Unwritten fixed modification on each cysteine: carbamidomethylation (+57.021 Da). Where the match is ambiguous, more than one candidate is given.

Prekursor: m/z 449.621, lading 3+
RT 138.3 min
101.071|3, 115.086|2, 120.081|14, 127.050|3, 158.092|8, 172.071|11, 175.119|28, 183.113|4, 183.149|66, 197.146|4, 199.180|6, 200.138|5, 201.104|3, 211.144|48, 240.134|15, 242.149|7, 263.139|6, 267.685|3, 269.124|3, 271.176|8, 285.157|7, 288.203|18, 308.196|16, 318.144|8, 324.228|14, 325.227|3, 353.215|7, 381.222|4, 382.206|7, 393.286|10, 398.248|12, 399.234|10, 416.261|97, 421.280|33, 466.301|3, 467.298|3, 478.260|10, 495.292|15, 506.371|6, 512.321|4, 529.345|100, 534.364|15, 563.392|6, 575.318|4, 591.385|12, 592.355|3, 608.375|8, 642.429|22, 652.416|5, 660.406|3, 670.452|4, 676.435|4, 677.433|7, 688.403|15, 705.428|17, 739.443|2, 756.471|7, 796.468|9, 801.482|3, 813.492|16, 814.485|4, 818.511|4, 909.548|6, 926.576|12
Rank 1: PLPILGNLLQLR
Assignment confidence: favoured
Not ruled out: PLPLLGNLLQLR [outside chance]
Explained peaks for the leading candidate:
101.071|3 imm. Q, 115.086|2 unassigned, 120.081|14 unassigned, 127.050|3 unassigned, 158.092|8 y1-NH3, 172.071|11 int GN, 175.119|28 y1, 183.113|4 unassigned, 183.149|66 a2, 197.146|4 unassigned, 199.180|6 unassigned, 200.138|5 unassigned, 201.104|3 unassigned, 211.144|48 b2, 240.134|15 unassigned, 242.149|7 int LQ, 263.139|6 unassigned, 267.685|3 unassigned, 269.124|3 unassigned, 271.176|8 y2-NH3, 285.157|7 int LGN, 288.203|18 y2, 308.196|16 b3, 318.144|8 unassigned, 324.228|14 int LPI, 325.227|3 unassigned, 353.215|7 unassigned, 381.222|4 unassigned, 382.206|7 unassigned, 393.286|10 a4, 398.248|12 y3-H2O, 399.234|10 y3-NH3, 416.261|97 y3, 421.280|33 b4, 466.301|3 unassigned, 467.298|3 unassigned, 478.260|10 unassigned, 495.292|15 int PILGN, 506.371|6 a5, 512.321|4 y4-NH3, 529.345|100 y4, 534.364|15 b5, 563.392|6 a6, 575.318|4 unassigned, 591.385|12 b6, 592.355|3 unassigned, 608.375|8 int PILGNL, 642.429|22 y5, 652.416|5 unassigned, 660.406|3 unassigned, 670.452|4 unassigned, 676.435|4 unassigned, 677.433|7 a7, 688.403|15 b7-NH3, 705.428|17 b7, 739.443|2 y6-NH3, 756.471|7 y6, 796.468|9 y7-NH3, 801.482|3 b8-NH3, 813.492|16 y7, 814.485|4 unassigned, 818.511|4 b8, 909.548|6 y8-NH3, 926.576|12 y8

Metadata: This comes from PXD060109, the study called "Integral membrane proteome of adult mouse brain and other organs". The sample is from Mus musculus. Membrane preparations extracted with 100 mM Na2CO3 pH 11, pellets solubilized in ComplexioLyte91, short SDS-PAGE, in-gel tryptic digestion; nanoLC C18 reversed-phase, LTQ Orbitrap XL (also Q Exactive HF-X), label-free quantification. Recorded for this sample: genotype: wild type; material: lung; extract: integral membrane fraction (carbonate-extracted); time: adult. The proteins were cleaved with trypsin.